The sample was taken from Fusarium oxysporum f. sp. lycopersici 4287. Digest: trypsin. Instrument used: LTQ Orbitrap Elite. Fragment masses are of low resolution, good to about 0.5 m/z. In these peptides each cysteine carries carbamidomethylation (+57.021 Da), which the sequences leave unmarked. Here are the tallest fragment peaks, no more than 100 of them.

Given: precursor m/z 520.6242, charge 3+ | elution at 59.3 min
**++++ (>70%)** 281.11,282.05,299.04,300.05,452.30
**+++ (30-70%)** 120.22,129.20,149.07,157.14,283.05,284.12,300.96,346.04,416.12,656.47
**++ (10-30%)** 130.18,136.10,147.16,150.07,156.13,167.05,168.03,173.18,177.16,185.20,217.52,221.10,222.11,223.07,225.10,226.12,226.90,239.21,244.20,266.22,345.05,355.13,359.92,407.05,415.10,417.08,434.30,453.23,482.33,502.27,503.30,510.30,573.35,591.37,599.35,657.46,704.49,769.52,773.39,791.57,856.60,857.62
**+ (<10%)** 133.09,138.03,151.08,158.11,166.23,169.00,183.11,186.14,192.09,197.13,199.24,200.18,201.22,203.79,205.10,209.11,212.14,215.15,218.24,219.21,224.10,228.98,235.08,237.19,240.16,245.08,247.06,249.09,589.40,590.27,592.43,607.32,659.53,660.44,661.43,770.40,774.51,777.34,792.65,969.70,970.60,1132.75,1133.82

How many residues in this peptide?
Peptide length = 14 residues.

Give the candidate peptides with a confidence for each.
{"AIDKYLSLGFPAHK": "very strong"}

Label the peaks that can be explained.
  120.22 F immonium
  129.20 y1-H2O
  136.10 Y immonium
  147.16 y1
  157.14 a2
  167.05 b2-H2O
  185.20 b2
  226.90 y4^2+
  266.22 y2-H2O
  284.12 y2
  300.05 b3
  355.13 y3
  434.30 y4-H2O
  452.30 y4
  453.23 y4 isotope
  573.35 b5-H2O
  591.37 b5
  592.43 b5 isotope
  599.35 y5
  656.47 y6
  657.46 y6 isotope
  704.49 b6
  769.52 y7
  770.40 y7 isotope
  773.39 b7-H2O
  774.51 b7-H2O isotope
  791.57 b7
  792.65 b7 isotope
  856.60 y8
  857.62 y8 isotope
  969.70 y9
  970.60 y9 isotope
  1132.75 y10
  1133.82 y10 isotope

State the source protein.
chitinase (FOXG_10748, A0A0J9VHJ3), residues 226 to 239.

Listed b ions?
b2, b3, b5, b6 and b7.